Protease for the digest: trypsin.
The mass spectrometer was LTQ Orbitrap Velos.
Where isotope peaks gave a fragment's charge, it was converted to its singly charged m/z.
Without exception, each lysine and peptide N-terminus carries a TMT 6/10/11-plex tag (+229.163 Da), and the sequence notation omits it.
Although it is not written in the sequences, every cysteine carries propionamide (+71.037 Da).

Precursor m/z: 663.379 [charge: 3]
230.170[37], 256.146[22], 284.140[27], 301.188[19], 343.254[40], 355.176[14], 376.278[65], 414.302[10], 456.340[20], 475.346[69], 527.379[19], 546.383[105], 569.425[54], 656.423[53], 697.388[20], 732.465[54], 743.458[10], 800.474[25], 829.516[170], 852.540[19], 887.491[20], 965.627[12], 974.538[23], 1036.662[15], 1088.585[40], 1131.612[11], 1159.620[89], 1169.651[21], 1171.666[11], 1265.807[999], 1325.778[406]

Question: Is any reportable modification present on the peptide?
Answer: No modifications to list.

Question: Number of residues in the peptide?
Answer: Its length is 15 residues.

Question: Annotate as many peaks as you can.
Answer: [(376.278, "y1+"), (475.346, "y2+"), (546.383, "y3+"), (732.465, "y4+"), (829.516, "y5+"), (527.379, "b3+"), (656.423, "b4+"), (743.458, "b5+"), (800.474, "b6+"), (974.538, "b8+"), (1088.585, "b9+"), (1159.620, "b10+"), (355.176, "int. APW"), (230.170, "tag ion")]

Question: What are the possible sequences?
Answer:
1. AILESGSSNAPWAVK [secure]

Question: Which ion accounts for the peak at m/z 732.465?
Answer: The ion at m/z 732.465 is y4+, corresponding to the last 4 residues (WAVK), charge 1+.

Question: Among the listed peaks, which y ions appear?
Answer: y1, y2, y3, y4 and y5.